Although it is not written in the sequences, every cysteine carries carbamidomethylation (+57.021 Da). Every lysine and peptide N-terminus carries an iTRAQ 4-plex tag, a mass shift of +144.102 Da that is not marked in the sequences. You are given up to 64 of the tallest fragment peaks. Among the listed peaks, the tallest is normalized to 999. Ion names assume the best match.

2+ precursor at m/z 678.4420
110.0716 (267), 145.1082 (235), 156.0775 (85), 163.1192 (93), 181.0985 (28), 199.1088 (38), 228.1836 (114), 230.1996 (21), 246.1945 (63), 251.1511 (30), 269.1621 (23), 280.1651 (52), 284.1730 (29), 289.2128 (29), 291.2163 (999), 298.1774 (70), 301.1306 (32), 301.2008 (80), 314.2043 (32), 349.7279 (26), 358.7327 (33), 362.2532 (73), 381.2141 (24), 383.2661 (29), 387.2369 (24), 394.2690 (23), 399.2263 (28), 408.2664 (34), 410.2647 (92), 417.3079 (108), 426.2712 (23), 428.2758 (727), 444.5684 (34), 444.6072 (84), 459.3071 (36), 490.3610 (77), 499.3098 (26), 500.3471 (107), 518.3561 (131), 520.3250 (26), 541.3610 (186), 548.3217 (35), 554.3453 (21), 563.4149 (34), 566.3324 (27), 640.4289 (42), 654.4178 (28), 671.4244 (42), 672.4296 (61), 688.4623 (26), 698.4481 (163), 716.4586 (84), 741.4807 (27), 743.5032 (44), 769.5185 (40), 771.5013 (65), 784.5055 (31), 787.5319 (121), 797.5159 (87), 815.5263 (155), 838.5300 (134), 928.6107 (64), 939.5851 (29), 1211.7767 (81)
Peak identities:
291.2163,y1 +K
428.2758,y2 +H
541.3610,y3 +I
640.4289,y4 +V
741.4807,y5 +T
838.5300,y6 +P
939.5851,y7 +T
417.3079,b1 +K
518.3561,b2 +T
716.4586,b4 +PT
358.7327,b4++
815.5263,b5 +V
408.2664,b5++
928.6107,b6 +I
410.2647,y2-H2O
500.3471,b2-H2O
698.4481,b4-H2O
349.7279,b4-H2O++
797.5159,b5-H2O
490.3610,a2
688.4623,a4
787.5319,a5
181.0985,internal TP-H2O
199.1088,internal TP
251.1511,internal IH
280.1651,internal PTV-H2O
298.1774,internal PTV
399.2263,internal TPTV
548.3217,internal PTVIH
110.0716,imm(H)
145.1082,whole tag
Plausible peptides: {"KTPTVIHK": "confident, 99%"}
Formula: C54[13C]9H110N15[15N]3O14 | Monoisotopic mass: 1354.8662 Da | Precursor mass error: +2.4 ppm | Intensity explained: 74% | From protein: GTP-binding protein 4 (GTPBP4, Q9BZE4) | Residues: 29-36 | Residues the ladder does not order: none

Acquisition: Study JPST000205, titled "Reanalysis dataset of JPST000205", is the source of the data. The sample was prepared from Homo sapiens. Quantitative proteomics comparing a metastatic clone of the colorectal cancer cell line HCT116 with its non-metastatic parent clone. Samples were iTRAQ 4-plex labelled (metastatic: 116/117. Experimental condition: strain: HCT116; material: cells; health: colorectal cancer; itraq mix: metastatic clone (116, 117) vs non-metastatic parent clone (114, 115). Proteins were proteolysed with trypsin. The instrument was LTQ Orbitrap Velos.